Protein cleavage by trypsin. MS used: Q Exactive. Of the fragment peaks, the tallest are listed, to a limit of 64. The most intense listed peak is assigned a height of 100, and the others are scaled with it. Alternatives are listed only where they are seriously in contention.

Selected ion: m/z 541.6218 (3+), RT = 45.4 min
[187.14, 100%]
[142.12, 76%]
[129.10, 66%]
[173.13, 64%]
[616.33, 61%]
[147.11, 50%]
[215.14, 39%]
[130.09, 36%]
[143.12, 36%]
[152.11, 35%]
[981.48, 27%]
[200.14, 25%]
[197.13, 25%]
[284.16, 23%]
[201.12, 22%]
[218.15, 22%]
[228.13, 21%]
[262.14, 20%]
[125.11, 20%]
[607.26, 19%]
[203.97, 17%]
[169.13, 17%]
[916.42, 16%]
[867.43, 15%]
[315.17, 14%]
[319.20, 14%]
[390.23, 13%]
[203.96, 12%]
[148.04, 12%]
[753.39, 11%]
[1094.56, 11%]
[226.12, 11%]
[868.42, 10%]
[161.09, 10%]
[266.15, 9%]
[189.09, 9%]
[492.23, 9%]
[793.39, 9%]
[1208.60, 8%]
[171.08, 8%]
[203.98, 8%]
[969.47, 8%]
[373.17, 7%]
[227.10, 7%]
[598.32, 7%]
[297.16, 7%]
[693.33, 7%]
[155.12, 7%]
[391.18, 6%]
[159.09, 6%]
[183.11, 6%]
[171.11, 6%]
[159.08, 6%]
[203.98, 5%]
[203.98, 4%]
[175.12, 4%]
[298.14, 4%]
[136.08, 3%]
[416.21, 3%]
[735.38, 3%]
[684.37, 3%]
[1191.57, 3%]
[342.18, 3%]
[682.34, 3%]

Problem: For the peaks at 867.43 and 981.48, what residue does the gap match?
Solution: A gap of 114.05 fits asparagine (N), residue mass 114.04.

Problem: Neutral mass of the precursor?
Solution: It is 1621.844 Da, since (m/z − 1.00728) × 3 gives that value.

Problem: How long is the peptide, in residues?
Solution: The peptide is 15 residues long.

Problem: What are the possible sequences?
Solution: LTSLNLNNHPEATAK - near certain

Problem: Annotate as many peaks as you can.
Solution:
- 147.11: y1
- 218.15: y2
- 319.20: y3
- 390.23: y4
- 616.33: y6
- 753.39: y7
- 867.43: y8
- 981.48: y9
- 1094.56: y10
- 1208.60: y11
- 215.14: b2
- 129.10: y1-18
- 130.09: y1-17
- 200.14: y2-18
- 201.12: y2-17
- 598.32: y6-18
- 735.38: y7-18
- 1191.57: y11-17
- 197.13: b2-18
- 284.16: b3-18
- 187.14: a2
- 161.09: int. TS-28
- 171.08: int. TS-18
- 189.09: int. TS
- 227.10: int. PE
- 228.13: int. LN
- 297.16: int. SLN-18
- 298.14: int. PEA
- 315.17: int. SLN
- 342.18: int. NLN
- 373.17: int. EATA
- 416.21: int. TSLN